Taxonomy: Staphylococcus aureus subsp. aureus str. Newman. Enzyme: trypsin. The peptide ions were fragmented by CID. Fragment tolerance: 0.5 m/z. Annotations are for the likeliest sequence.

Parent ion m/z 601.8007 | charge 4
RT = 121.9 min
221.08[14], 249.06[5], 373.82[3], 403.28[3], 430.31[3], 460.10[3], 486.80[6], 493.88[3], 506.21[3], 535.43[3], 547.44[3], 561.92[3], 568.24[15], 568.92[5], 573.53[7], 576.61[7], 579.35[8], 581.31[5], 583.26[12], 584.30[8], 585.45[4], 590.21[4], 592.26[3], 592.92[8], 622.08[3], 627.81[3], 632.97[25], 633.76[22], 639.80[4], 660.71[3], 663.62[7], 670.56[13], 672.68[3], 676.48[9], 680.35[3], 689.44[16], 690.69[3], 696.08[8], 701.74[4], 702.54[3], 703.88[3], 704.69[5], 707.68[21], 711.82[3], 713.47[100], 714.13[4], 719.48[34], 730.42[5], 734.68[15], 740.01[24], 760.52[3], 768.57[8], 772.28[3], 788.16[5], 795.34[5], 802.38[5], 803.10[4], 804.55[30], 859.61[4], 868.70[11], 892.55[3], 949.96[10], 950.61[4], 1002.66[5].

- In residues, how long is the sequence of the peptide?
  Length: 19 residues.

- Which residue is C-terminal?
  R = arginine.

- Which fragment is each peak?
  m/z 713.47: y17-H2O 3+
m/z 719.48: y17 3+
m/z 804.55: y13 2+
m/z 632.97: y10 2+
m/z 740.01: y12 2+
m/z 689.44: y11 2+
m/z 568.24: y9 2+
m/z 221.08: a2
m/z 670.56: y16-H2O 3+
m/z 868.70: y14 2+
m/z 949.96: y15 2+
m/z 676.48: y16 3+
m/z 579.35: y14 3+
m/z 249.06: b2
m/z 506.21: b4

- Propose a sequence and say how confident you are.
  #1 TFEQYQETLEYILSHHVTR[+10.0083]	99%

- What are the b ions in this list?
  b2 and b4.

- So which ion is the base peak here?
  Identity of m/z 713.47: y17-H2O 3+ - the last 17 residues (EQYQETLEYILSHHVTR), charge 3+ after loss of water.

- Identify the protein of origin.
  3-dehydroquinate synthase (aroB, A6QH16), residues 72 to 90.